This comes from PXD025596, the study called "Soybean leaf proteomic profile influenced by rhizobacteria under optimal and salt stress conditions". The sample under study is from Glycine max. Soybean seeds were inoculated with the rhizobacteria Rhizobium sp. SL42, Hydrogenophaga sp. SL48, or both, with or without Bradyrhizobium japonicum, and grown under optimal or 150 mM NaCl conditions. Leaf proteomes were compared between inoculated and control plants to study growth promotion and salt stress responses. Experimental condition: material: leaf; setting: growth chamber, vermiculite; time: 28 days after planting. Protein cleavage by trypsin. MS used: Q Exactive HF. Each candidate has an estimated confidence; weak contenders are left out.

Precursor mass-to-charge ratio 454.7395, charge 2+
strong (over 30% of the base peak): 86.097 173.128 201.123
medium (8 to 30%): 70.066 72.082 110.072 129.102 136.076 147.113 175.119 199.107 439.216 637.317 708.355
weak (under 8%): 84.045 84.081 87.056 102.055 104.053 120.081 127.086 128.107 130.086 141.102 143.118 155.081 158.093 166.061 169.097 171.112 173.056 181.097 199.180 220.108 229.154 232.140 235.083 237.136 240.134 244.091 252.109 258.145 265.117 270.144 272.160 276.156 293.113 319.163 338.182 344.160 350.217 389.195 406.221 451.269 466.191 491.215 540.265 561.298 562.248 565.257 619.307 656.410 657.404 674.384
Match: SLAPTYEK
Reliability: 0.99
Not ruled out: none in contention
Modified residues: none
Elemental formula: C41H65N9O14
Share of listed intensity explained: 72%
Bond coverage: 6 of 7
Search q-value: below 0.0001
Observed mass: 907.464 Da
Annotated peaks: 173.128 -> a2, 201.123 -> b2, 86.097 -> imm. L/I, 70.066 -> imm. P, 637.317 -> y5, 708.355 -> y6, 439.216 -> y3, 136.076 -> imm. Y, 147.113 -> y1, 199.107 -> internal PT, 129.102 -> y1-H2O, 319.163 -> y5++, 84.081 -> imm. K-NH3, 181.097 -> internal PT-H2O, 540.265 -> y4, 276.156 -> y2, 491.215 -> internal PTYE, 130.086 -> y1-NH3, 258.145 -> y2-H2O, 265.117 -> internal TY, 141.102 -> internal AP-CO, 169.097 -> internal AP, 270.144 -> internal APT, 171.112 -> internal PT-CO, 272.160 -> b3, 619.307 -> y5-H2O, 293.113 -> internal YE, 84.045 -> imm. E-H2O, 102.055 -> imm. E